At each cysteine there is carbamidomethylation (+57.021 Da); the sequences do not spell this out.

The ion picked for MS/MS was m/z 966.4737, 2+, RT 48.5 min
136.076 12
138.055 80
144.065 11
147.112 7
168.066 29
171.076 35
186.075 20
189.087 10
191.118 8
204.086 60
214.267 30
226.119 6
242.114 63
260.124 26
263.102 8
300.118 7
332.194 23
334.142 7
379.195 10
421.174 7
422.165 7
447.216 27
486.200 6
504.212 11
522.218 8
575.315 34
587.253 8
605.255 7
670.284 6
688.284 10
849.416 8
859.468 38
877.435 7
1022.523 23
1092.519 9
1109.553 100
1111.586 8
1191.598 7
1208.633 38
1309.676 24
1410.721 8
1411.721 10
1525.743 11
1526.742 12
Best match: TSAFDTTVSYGNIKDANK
Assignment confidence: 99%
Also possible: none
Modified residues: none
Formula: C83H130N22O31
Calculated monoisotopic mass: 1930.9272 Da
Precursor mass error: +2.9 ppm
Share of listed intensity explained: 65%
Bond coverage: 13 of 17
Species: Dreissena polymorpha
Precursor neutral mass: 1930.933 Da
Order not fixed by the main ion series: T1-S2, G11-I13, A16-N17
Assigned peaks: imm. Y (136.076); y1 (147.112); b2-18 (171.076); b2 (189.087); b3-18 (242.114); b3 (260.124); int FD (263.102); y3 (332.194); int AFD (334.142); int SAFD (421.174); int SYGN (422.165); y4 (447.216); b5-18 (504.212); b5 (522.218); y5 (575.315); b6-18 (605.255); y8 (859.468); y9 (1022.523); y10-17 (1092.519); y10 (1109.553); y11-17 (1191.598); y11 (1208.633); y12 (1309.676); y13 (1410.721); y13+i (1411.721); y14 (1525.743); y14+i (1526.742)

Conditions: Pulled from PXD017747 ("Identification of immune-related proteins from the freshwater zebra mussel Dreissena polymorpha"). The sample derives from Dreissena polymorpha. Digestion: trypsin. The data come from Q Exactive HF.